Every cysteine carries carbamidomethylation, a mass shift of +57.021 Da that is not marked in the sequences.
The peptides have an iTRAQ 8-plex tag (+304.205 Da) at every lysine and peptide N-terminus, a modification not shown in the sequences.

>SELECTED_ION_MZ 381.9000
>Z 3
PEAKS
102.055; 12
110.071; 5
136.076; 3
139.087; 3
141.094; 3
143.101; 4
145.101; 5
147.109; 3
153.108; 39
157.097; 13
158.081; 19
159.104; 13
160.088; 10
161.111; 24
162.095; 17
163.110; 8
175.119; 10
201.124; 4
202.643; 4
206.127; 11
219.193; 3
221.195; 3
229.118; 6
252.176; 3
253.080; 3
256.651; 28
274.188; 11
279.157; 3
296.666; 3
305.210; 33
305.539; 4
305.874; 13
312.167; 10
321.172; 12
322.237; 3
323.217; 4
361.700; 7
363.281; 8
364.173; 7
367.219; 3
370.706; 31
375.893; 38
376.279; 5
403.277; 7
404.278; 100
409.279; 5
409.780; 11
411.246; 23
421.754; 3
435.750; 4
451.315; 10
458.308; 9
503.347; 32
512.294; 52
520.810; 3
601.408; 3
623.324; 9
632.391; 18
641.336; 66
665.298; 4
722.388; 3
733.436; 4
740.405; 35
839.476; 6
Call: VVETHVR
Est. probability: 99%
Elemental formula: C43[13C]7H86N15[15N]O14
Calculated mass: 1142.6715 Da
Error: +5.9 ppm
Matched intensity: 66%
From protein: biotin carboxylase (PTTT1_LOCUS32699, A0A8J9T785)
Species: Phaeodactylum tricornutum
Measured neutral mass: 1142.678 Da
Stretches of unproven order: none
Peak identities:
102.055,imm(E)
110.071,imm(H)
175.119,y1
201.124,internal VE-CO
206.127,y3++
229.118,internal VE
256.651,y4++
274.188,y2
305.210,cleaved tag
312.167,y5-H2O++
321.172,y5++
361.700,y6-H2O++
370.706,y6++
375.893,parent-H2O+++
404.278,b1
411.246,y3
435.750,b5++
503.347,b2
512.294,y4
623.324,y5-H2O
632.391,b3
641.336,y5
722.388,y6-H2O
733.436,b4
740.405,y6

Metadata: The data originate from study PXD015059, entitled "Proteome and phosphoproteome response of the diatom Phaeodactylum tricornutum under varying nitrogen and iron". The sample was taken from Phaeodactylum tricornutum. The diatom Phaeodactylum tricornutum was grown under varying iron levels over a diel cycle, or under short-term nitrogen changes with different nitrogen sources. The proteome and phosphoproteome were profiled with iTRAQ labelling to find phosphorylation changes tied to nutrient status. Experimental condition: material: cells. Proteins were digested with trypsin. Instrument of acquisition: LTQ Orbitrap Velos.